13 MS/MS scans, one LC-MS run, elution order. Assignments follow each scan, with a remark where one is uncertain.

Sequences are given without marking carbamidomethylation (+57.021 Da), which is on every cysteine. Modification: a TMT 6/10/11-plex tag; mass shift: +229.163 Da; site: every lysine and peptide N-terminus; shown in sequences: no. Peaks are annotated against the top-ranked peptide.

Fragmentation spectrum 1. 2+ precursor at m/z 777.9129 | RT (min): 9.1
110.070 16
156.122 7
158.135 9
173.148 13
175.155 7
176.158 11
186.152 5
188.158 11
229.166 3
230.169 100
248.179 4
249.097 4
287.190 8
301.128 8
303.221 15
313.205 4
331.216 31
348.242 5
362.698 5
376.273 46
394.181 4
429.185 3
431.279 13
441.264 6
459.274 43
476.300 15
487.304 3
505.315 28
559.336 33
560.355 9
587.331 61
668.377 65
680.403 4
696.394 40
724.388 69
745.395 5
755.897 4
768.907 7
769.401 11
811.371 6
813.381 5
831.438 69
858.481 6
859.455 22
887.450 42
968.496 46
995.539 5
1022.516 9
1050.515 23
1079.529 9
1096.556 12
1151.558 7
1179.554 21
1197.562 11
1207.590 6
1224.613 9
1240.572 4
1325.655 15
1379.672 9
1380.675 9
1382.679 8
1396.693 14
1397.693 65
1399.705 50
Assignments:
mz,ion
110.07,immonium H
230.17,tag ion
301.13,HY internal
303.22,a1
331.22,b1
362.70,b4^2
376.27,y1
394.18,QQH internal
429.19,QHY internal
431.28,a2
441.26,b2-18
459.27,b2
487.30,y2-18
505.32,y2
559.34,a3
587.33,b3
668.38,y3
696.39,a4
724.39,b4
768.91,precursor-18^2
769.40,precursor-17^2
831.44,y4
859.46,a5
887.45,b5
968.50,y5
1022.52,a6
1050.52,b6
1079.53,y6-17
1096.56,y6
1151.56,a7
1179.55,b7
1207.59,y7-17
1224.61,y7
Best match: TQQHYYEK
Certainty: firm
Could also be: -
PTMs: only the fixed ones
Calculated mass: 1553.8244 Da
Backbone bonds with an ion: 7 of 7
Observed mass: 1553.811 Da

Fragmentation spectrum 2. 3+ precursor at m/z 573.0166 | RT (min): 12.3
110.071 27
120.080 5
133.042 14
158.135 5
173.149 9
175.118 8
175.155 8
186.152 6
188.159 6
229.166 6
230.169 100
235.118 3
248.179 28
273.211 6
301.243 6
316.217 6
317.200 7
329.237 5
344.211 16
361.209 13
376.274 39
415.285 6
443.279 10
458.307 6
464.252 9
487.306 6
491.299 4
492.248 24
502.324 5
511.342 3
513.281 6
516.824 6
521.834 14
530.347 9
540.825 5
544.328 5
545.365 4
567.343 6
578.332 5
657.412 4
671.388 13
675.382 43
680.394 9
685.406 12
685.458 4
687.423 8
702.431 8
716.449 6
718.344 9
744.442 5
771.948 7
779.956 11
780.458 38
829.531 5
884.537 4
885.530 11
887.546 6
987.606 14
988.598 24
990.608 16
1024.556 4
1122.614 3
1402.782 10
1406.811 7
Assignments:
mz,ion
230.17,tag ion
316.22,a1
344.21,b1
376.27,y1
415.29,a2
443.28,b2
491.30,y2
516.82,y5^2
521.83,b5^2
544.33,a3
567.34,precursor-17^3
578.33,y3
657.41,a4
671.39,b8^2
675.38,y4
685.41,b4
687.42,y8^2
Best match: NVEIKPSDK
Certainty: firm
Could also be: -
PTMs: only the fixed ones
Calculated mass: 1716.0390 Da
Backbone bonds with an ion: 7 of 8
Observed mass: 1716.028 Da

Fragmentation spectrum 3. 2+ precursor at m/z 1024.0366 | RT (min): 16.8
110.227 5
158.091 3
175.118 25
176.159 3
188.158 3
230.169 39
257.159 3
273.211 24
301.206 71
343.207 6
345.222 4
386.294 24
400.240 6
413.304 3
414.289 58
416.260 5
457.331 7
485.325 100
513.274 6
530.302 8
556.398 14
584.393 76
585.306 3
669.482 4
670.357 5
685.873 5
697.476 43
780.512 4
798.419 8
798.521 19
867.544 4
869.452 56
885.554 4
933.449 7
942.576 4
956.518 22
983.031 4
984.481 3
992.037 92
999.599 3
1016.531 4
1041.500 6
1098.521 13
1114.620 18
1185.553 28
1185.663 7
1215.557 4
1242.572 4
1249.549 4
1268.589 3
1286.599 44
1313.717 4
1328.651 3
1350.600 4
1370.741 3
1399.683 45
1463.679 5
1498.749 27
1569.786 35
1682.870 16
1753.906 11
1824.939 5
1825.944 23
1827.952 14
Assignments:
mz,ion
158.09,y1-17
175.12,y1
230.17,tag ion
257.16,y2-17
273.21,a1
301.21,b1
345.22,y3
386.29,a2
414.29,b2
416.26,y4
457.33,a3
485.33,b3
513.27,y5-17
530.30,y5
556.40,a4
584.39,b4
669.48,a5
670.36,y7-64
697.48,b5
780.51,b6-18
798.42,y8-64
798.52,b6
867.54,b7-18
869.45,y9-64
885.55,b7
933.45,y9
942.58,b8
984.48,y10-64
992.04,precursor-64^2
999.60,b9
1041.50,y11-64
1098.52,y12-64
1114.62,b10
1185.55,y13-64
1185.66,b11
1249.55,y13
1286.60,y14-64
1313.72,b12
1350.60,y14
1370.74,b13
1399.68,y15-64
1463.68,y15
1498.75,y16-64
1569.79,y17-64
1682.87,y18-64
Best match: AIAVLTSGGDAQGM(ox)NAAVR
Certainty: firm
Could also be: -
PTMs: oxidation on M14
Calculated mass: 2046.0731 Da
Backbone bonds with an ion: 17 of 18
Observed mass: 2046.059 Da

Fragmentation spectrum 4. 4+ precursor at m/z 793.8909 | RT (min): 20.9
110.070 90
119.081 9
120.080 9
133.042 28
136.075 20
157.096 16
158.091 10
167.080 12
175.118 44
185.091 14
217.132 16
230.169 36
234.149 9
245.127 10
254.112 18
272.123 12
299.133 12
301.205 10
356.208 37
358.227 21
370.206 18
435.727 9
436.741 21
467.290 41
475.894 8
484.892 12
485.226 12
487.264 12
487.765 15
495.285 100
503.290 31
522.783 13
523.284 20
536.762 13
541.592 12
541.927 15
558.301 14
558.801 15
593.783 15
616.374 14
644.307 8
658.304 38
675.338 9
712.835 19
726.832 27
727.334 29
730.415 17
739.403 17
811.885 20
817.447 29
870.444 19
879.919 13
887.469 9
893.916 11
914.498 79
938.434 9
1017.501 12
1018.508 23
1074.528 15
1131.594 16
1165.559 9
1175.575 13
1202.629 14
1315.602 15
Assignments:
mz,ion
110.07,immonium H
120.08,immonium F
133.04,immonium C(cam)
136.08,immonium Y
157.10,PS-28 internal
158.09,y1-17
167.08,PS-18 internal
175.12,y1
185.09,PS internal
217.13,PF-28 internal
230.17,tag ion
245.13,PF internal
299.13,PSN internal
301.21,b1
358.23,b2
370.21,b5^2
467.29,a3
484.89,b10^3
485.23,b10^3+i
495.29,b3
503.29,y5
536.76,b7^2
541.59,b12^3
541.93,b12^3+i
593.78,b8^2
616.37,y6
658.30,b9^2
726.83,b10^2
727.33,b10^2+i
730.42,y7
739.40,b5
811.89,b12^2
817.45,y8
914.50,y9
1074.53,y10
1175.58,y11
1315.60,b9
Best match: AGHPFM(ox)WNEHLGYVLTCPSNLGTGLR
Certainty: tentative
Could also be: AGHPFMW(ox)NEHLGYVLTCPSNLGTGLR [tentative]
Too few site-determining ions to place the modification firmly.
Observed mass: 3171.534 Da

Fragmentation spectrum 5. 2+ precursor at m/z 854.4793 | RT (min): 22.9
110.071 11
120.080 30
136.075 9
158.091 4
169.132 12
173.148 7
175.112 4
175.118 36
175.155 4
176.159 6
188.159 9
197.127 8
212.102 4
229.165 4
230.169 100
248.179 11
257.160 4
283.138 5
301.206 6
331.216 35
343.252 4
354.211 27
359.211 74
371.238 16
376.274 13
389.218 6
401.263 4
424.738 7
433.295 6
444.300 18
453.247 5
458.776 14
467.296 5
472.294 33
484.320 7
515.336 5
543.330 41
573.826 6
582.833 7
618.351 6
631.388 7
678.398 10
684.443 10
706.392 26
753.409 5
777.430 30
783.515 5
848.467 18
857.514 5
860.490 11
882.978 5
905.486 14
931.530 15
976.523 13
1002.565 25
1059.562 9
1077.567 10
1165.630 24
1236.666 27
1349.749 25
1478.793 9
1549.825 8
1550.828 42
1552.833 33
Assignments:
mz,ion
120.08,immonium F
136.08,immonium Y
158.09,y1-17
169.13,PV-28 internal
175.12,y1
197.13,PV internal
230.17,tag ion
257.16,y2-17
331.22,a1
354.21,y3-17
359.21,b1
371.24,y3
444.30,a2
467.30,y4-17
472.29,b2
484.32,y4
515.34,a3
543.33,b3
631.39,y5
678.40,a4
706.39,b4
777.43,b5
848.47,b6
860.49,y8
905.49,b7
931.53,y9
976.52,b8
1002.57,y10
1059.56,b9-18
1077.57,b9
1165.63,y11
1236.67,y12
1349.75,y13
Best match: EIAYAAGATFLPVR
Certainty: firm
Could also be: -
PTMs: only the fixed ones
Calculated mass: 1706.9558 Da
Backbone bonds with an ion: 12 of 13
Observed mass: 1706.944 Da

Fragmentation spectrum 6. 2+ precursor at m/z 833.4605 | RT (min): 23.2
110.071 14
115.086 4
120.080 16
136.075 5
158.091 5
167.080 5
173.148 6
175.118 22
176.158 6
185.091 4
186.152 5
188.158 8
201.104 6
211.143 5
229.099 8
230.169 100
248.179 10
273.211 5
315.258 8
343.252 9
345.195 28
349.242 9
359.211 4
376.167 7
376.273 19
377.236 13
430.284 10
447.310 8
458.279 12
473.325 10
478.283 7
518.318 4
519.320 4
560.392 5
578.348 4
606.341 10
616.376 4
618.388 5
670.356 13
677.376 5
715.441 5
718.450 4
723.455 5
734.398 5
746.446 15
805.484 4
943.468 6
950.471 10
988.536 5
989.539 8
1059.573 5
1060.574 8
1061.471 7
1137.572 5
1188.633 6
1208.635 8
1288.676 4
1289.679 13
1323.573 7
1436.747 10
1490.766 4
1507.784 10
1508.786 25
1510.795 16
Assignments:
mz,ion
136.08,immonium Y
230.17,tag ion
345.20,b1
376.27,y1
430.28,a2
447.31,y2
458.28,b2
560.39,y3
670.36,b4
723.46,y4
943.47,b6
Best match: DLPDLCYLAK
Certainty: good
Could also be: -
PTMs: only the fixed ones
Calculated mass: 1664.9213 Da
Backbone bonds with an ion: 7 of 9
Observed mass: 1664.906 Da

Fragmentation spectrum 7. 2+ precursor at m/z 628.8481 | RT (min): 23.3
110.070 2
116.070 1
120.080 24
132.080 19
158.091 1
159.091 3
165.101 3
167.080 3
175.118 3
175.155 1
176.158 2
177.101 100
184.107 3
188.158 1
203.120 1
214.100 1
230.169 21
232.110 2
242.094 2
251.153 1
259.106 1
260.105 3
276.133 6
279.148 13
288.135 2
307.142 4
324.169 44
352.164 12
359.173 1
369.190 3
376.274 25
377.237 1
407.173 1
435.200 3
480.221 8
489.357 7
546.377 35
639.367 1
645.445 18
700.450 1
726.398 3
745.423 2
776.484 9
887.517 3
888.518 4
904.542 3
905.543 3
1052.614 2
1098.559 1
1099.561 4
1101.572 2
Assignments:
mz,ion
120.08,immonium F
158.09,y1-17
159.09,immonium W
175.12,y1
230.17,tag ion
377.24,b1
639.37,b3
726.40,b4
Best match: FVYSWIGR
Certainty: good
Could also be: -
PTMs: only the fixed ones
Calculated mass: 1255.6916 Da
Backbone bonds with an ion: 4 of 7
Observed mass: 1255.682 Da

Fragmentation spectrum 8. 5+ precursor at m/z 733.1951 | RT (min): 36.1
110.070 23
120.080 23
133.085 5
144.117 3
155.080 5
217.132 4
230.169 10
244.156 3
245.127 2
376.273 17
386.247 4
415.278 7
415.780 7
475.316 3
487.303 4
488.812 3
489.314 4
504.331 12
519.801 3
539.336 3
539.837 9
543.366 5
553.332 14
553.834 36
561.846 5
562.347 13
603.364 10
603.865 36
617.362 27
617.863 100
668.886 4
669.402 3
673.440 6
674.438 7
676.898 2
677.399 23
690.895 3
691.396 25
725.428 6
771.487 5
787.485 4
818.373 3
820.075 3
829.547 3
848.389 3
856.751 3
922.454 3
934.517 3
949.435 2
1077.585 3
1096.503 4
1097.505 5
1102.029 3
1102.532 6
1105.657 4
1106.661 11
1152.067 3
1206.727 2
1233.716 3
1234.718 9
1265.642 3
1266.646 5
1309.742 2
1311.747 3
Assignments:
mz,ion
110.07,immonium H
120.08,immonium F
230.17,tag ion
244.16,y2-17^2
376.27,y1
386.25,y5^2
487.30,y2-17
504.33,y2
674.44,y4
771.49,y5
848.39,b6
949.44,b7
1096.50,b8
1097.51,b8+i
Best match: SQSSNDTFPTAMHIAAALEVHQVLLPGLQK
Certainty: tentative
Could also be: -
Observed mass: 3660.939 Da

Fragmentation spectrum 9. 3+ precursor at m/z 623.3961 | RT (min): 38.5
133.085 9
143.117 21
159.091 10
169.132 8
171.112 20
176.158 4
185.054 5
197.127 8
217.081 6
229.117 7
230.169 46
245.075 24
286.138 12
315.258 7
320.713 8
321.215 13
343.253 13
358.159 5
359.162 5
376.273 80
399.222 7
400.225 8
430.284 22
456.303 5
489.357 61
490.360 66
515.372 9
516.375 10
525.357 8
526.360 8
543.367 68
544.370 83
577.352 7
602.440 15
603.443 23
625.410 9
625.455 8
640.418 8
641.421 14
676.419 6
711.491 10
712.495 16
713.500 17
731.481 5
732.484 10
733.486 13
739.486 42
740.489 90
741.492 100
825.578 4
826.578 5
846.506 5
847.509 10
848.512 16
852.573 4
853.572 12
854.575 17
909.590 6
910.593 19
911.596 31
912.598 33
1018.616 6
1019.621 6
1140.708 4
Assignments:
mz,ion
230.17,tag ion
286.14,GLD internal
315.26,a1
343.25,b1
358.16,LDE internal
376.27,y1
399.22,IGLD internal
430.28,b2
489.36,y2
515.37,a3
525.36,b3-18
543.37,b3
602.44,y3
640.42,b4
711.49,a5
731.48,y4
739.49,b5
846.51,y5
852.57,b6
909.59,b7
Best match: ISLPVIGLDELLK
Certainty: tentative
Could also be: ISLPVIGLDEILK [tentative]
The I/L forms fit the peaks equally well.
Observed mass: 1867.166 Da

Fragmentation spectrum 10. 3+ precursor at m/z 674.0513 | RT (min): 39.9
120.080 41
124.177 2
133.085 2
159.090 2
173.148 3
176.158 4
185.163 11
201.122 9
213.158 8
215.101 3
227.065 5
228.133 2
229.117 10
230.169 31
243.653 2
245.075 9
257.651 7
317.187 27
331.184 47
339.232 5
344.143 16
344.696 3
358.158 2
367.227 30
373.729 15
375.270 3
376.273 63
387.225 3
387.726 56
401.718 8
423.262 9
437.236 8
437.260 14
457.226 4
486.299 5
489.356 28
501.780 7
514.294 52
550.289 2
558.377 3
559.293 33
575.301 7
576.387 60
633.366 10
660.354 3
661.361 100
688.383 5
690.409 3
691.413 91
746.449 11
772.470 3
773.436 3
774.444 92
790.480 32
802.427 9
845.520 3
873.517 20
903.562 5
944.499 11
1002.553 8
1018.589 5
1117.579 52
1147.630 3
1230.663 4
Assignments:
mz,ion
120.08,immonium F
185.16,LV-28 internal
201.12,SL internal
213.16,LV internal
215.10,VD internal
227.07,ED-18 internal
229.12,VE internal
230.17,tag ion
245.08,ED internal
257.65,b2^2
331.18,b3^2
339.23,a1
344.14,VED internal
358.16,EDL internal
367.23,b1
376.27,y1
387.73,b4^2
437.26,b5^2
457.23,LVED internal
486.30,a2
489.36,y2
501.78,b6^2
514.29,b2
550.29,b7-18^2
558.38,y3-18
559.29,b7^2
576.39,y3
633.37,a3
661.36,b3
691.41,y4
746.45,a4
772.47,y5-18
774.44,b4
790.48,y5
845.52,a5
873.52,b5
903.56,y6
1002.55,b6
1018.59,y7
1117.58,b7
1147.63,y8
1230.66,b8
Best match: HFFLVEDLVDSLK
Certainty: firm
Could also be: -
PTMs: only the fixed ones
Calculated mass: 2019.1447 Da
Backbone bonds with an ion: 12 of 12
Observed mass: 2019.132 Da

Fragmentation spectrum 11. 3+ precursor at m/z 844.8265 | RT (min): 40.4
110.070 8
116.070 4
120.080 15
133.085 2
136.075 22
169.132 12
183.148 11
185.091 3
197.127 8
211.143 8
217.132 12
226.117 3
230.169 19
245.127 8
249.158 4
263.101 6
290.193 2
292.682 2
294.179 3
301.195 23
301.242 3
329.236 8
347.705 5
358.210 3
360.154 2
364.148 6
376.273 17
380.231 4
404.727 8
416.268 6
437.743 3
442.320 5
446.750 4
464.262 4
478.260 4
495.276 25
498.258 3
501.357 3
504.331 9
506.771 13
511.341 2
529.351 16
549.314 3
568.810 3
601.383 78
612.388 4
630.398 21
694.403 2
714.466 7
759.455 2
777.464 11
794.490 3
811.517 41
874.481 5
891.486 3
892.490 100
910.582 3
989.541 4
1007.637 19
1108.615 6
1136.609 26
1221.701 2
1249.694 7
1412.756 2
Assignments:
mz,ion
120.08,immonium F
136.08,immonium Y
169.13,PV-28 internal
183.15,LP-28 internal
197.13,PV internal
211.14,LP internal
217.13,PF-28 internal
226.12,PQ internal
230.17,tag ion
245.13,PF internal
263.10,FD internal
292.68,y3-17^2
294.18,PVP internal
301.20,y3^2
301.24,a1
329.24,b1
358.21,PFL internal
360.15,FDP internal
364.15,TFD internal
376.27,y1
416.27,b2
501.36,a3
504.33,y2
511.34,b3-18
529.35,b3
601.38,y3
612.39,b4-18
630.40,b4
714.47,y4
759.46,b5-18
777.46,b5
794.49,y5-17
811.52,y5
874.48,b6-18
892.49,b6
910.58,y6
989.54,b7
1007.64,y7
1108.62,a8
1136.61,b8
1221.70,a9
1249.69,b9
1412.76,b10
Best match: VSITFDPFLYLPVPLPQK
Certainty: firm
Could also be: -
PTMs: only the fixed ones
Calculated mass: 2531.4809 Da
Backbone bonds with an ion: 17 of 17
Observed mass: 2531.458 Da

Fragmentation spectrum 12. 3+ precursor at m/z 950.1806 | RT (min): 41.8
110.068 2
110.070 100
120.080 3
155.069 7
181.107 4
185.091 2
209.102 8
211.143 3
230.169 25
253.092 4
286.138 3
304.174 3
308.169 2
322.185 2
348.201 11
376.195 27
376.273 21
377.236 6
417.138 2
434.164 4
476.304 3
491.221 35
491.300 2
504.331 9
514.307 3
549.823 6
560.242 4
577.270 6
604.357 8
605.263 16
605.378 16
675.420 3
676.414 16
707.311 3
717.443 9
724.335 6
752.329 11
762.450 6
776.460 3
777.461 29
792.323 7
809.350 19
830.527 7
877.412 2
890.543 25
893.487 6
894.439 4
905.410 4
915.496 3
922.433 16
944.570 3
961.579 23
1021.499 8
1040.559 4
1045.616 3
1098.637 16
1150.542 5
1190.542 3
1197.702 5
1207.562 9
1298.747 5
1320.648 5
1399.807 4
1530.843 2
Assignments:
mz,ion
110.07,immonium H
120.08,immonium F
230.17,tag ion
376.27,y1
377.24,b1
476.30,b2
491.30,y2
604.36,b3
675.42,y4
717.44,b4
762.45,y5
830.53,b5
893.49,y6
944.57,b6
1040.56,y7
1045.62,b7
Best match: FVQLINTVLNGDQHFMSALDK
Certainty: firm
Could also be: -
PTMs: only the fixed ones
Calculated mass: 2847.5359 Da
Backbone bonds with an ion: 13 of 20
Observed mass: 2847.520 Da

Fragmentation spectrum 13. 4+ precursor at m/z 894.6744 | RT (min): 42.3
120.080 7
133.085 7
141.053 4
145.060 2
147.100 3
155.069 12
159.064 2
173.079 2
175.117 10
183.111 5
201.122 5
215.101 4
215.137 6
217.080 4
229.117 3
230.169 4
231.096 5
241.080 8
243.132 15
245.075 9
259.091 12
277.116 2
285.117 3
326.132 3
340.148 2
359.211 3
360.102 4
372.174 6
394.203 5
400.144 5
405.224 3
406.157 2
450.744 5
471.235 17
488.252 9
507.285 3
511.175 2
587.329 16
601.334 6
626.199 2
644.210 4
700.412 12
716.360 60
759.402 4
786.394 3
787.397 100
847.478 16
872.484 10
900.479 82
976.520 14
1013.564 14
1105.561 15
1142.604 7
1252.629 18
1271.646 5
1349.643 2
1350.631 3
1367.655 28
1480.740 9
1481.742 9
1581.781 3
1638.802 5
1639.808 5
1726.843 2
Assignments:
mz,ion
120.08,immonium F
145.06,GS internal
175.12,y1
201.12,LD-28 internal
215.10,VD internal
215.14,TI internal
217.08,DE-28 internal
229.12,LD internal
230.17,tag ion
231.10,EE-28 internal
241.08,EE-18 internal
243.13,EL internal
245.08,DE internal
259.09,EE internal
277.12,FE internal
359.21,b1
360.10,DED internal
372.17,IEE internal
405.22,y3
406.16,FEE internal
488.25,b2
587.33,y5-64
601.33,b3
700.41,y6-64
716.36,b4
759.40,a5
787.40,b5
847.48,y7-64
872.48,a6
900.48,b6
976.52,y8-64
1013.56,b7
1105.56,y9-64
1142.60,b8
1252.63,y10-64
1271.65,b9
1367.66,y11-64
1480.74,y12-64
1481.74,y12-64+i
1581.78,y13-64
1638.80,y14-64
1639.81,y14-64+i
Best match: EELDAIIEEVDEDGSGTIDFEEFLVM(ox)MVR
Certainty: good
Could also be: EELDAIIEEVDEDGSGTIDFEEFLVMM(ox)VR [speculative]
Too few site-determining ions to place the modification firmly.
PTMs: oxidation on M26
Calculated mass: 3574.6786 Da
Backbone bonds with an ion: 11 of 28
Observed mass: 3574.668 Da

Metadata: Proteins were proteolysed with trypsin. Fragmentation: HCD.